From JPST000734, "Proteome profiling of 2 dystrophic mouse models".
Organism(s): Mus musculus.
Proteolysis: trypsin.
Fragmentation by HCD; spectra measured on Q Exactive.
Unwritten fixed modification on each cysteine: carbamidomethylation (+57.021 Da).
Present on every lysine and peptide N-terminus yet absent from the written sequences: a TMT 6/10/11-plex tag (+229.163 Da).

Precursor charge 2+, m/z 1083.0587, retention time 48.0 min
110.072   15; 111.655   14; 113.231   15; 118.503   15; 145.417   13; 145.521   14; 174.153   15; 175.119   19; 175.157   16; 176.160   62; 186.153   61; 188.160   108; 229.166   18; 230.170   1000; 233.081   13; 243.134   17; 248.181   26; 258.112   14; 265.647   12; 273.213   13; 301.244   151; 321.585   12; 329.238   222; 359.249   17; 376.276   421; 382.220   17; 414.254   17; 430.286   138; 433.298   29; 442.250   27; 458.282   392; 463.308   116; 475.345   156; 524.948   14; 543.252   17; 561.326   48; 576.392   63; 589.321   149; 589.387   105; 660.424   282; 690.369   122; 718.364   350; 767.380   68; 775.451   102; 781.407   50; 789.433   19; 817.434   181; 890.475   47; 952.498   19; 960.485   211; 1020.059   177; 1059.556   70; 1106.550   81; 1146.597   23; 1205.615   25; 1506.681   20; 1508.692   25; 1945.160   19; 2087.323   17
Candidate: VEMEVE[+14.0157]VSEDDANVK
Reliability: highly likely
Other contenders: none found
Modifications: methylation on E6
Monoisotopic mass: 2164.0975 Da
Bonds covered: 14 of 14
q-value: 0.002
Source protein: Myosin-binding protein C, slow-type (Mybpc1, A0A571BEN1)
Protein positions: 346-360
Organism: Mus musculus
Observed mass: 2164.103 Da
Order taken from the database: none
Peak labels:
230.17	tag ion
376.28	y1
458.28	b2
718.36	b4
660.42	y4
329.24	b1
960.49	b6
817.43	b5
475.35	y2
301.24	a1
589.32	b3
430.29	a2
690.37	a4
589.39	y3
775.45	y5
1106.55	y8
1059.56	b7
561.33	a3
890.48	y6
1205.62	y9
1146.60	b8
789.43	a5
243.13	internal VE[+14.0157]
359.25	y1-NH3